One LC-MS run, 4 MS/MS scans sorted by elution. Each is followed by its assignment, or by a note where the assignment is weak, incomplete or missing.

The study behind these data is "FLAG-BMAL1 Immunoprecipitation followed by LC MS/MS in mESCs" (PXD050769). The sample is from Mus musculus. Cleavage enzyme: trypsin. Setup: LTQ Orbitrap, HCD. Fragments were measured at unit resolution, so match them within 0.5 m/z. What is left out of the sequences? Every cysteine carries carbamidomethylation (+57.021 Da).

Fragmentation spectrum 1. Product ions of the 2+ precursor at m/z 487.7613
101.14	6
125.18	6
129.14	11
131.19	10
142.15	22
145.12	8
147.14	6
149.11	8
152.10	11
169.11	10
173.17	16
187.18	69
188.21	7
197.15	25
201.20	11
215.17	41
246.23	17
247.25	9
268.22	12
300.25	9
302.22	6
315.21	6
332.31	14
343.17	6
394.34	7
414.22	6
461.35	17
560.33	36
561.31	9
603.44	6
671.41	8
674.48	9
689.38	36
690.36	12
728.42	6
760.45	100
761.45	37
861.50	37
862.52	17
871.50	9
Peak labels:
- 147.14: y1
- 332.31: y3
- 461.35: y4
- 560.33: y5
- 689.38: y6
- 760.45: y7
- 861.50: y8
- 215.17: b2
- 129.14: y1-H2O
- 201.20: y2-NH3
- 315.21: y3-NH3
- 671.41: y6-H2O
- 197.15: b2-H2O
- 268.22: b3-H2O
- 187.18: a2
- 561.31: y5 isotope
- 690.36: y6 isotope
- 761.45: y7 isotope
- 862.52: y8 isotope
Suggested sequence: LTAEVENAK
ID confidence: confident, 99%
Modifications: none
Precursor error: +0.0 ppm
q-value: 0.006

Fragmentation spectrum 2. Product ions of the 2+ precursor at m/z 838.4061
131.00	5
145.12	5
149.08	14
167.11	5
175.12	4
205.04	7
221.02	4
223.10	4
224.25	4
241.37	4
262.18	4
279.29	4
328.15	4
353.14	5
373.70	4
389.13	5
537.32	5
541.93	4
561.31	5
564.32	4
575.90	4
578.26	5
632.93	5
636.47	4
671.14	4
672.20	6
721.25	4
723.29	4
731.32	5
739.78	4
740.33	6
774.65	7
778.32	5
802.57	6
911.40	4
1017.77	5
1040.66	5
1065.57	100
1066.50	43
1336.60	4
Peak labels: none
Suggested sequence: unidentified

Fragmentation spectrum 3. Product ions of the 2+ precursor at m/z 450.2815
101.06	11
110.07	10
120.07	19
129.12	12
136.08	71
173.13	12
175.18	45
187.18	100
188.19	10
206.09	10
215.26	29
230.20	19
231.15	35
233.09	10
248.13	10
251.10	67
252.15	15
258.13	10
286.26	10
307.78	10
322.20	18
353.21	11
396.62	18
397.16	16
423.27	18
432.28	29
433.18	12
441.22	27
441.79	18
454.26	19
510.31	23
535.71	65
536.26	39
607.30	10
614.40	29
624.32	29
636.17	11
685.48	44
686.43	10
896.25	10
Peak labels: none
Suggested sequence: unknown

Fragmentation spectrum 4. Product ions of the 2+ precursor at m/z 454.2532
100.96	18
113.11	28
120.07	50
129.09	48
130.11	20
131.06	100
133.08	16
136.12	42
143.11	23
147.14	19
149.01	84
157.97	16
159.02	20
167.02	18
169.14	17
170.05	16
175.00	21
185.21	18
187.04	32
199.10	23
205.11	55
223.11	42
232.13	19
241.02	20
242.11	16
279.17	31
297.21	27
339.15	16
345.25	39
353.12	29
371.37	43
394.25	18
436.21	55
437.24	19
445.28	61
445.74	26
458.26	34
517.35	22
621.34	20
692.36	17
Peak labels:
- 175.00: y1
- 232.13: y2
- 345.25: y3
- 458.26: y4
- 621.34: y5
- 692.36: y6
- 157.97: y1-NH3
- 199.10: b2-NH3
- 100.96: a1
- 445.28: prec-H2O(2+)
- 136.12: immonium Y
Suggested sequence: QSAYLLGR
ID confidence: probable, 95%
Modifications: none
Precursor error: -0.5 ppm
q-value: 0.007